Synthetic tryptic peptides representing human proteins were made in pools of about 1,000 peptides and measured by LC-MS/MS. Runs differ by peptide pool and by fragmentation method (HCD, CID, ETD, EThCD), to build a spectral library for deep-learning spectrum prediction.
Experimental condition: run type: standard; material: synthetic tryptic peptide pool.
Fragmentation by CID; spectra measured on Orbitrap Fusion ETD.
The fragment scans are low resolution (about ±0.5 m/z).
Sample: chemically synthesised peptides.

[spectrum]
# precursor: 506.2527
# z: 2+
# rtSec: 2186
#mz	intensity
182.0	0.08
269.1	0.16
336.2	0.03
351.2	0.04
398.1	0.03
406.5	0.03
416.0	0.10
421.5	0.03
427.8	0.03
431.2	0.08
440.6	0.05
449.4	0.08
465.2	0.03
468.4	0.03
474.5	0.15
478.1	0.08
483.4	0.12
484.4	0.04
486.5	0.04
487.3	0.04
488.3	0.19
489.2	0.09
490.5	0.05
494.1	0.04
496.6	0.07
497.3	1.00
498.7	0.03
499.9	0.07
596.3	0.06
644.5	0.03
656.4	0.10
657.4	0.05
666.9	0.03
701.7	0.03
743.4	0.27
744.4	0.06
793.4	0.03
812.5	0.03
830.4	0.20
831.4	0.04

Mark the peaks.
y1 (182.0), y2 (269.1), b3 (336.2), b4 (449.4), b5 (596.3), b6 (743.4), b7 (830.4), y3-H2O (398.1), b4-H2O (431.2), b7-H2O (812.5), b7++ or y3 (416.0), precursor-H2O++ (497.3), b6 isotope (744.4), b7 isotope (831.4)

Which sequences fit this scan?
VVHLFM[+15.9949]SY (almost certain)

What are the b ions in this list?
b3, b4, b5, b6 and b7.

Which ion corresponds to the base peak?
m/z 497.3 = precursor-H2O++; the whole peptide after loss of water.